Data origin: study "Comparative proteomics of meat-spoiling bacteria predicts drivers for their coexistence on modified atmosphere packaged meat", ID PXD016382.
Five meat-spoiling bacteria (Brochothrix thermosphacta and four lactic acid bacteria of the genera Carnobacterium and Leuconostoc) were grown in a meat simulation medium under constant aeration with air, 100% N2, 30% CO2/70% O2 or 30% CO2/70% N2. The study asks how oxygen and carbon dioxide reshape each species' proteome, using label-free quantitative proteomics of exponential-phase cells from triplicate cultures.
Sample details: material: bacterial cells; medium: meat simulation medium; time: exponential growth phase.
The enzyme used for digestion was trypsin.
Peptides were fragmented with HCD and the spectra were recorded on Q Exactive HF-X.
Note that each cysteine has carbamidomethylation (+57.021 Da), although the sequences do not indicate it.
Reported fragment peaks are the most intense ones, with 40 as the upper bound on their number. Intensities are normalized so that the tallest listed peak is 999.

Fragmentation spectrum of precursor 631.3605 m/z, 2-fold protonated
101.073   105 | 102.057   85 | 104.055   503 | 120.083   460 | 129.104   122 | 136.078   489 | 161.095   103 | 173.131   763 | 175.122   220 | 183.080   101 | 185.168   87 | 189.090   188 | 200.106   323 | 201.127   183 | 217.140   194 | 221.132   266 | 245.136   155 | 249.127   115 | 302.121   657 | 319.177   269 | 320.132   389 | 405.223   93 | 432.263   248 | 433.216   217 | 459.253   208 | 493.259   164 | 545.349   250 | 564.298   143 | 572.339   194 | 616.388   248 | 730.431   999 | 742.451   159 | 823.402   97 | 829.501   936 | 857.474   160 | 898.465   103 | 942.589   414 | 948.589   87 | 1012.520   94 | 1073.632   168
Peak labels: 175.122 y1 +R, 319.177 y3 +GS, 432.263 y4 +L, 545.349 y5 +I, 616.388 y6 +A, 730.431 y7 +N, 829.501 y8 +V, 942.589 y9 +L, 1073.632 y10 +M, 189.090 b2 +ST, 320.132 b3 +M, 433.216 b4 +L, 302.121 b3-H2O, 161.095 a2, 405.223 a4, 217.140 int ML-CO, 245.136 int ML, 104.055 immonium M
Match: STMLVNAILGSR
Est. probability: 99%
Molecular formula: C53H96N16O17S
Theoretical neutral mass: 1260.6860 Da
Precursor mass error: +16.2 ppm
Cleavages seen: 9 of 11
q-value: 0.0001
Protein match: 1-deoxy-D-xylulose 5-phosphate reductoisomerase (dxr, A0A2X0S552)
Location: 89-100
Precursor neutral mass: 1260.706 Da
Residues whose order the peaks leave open: S1-T2, G10-S11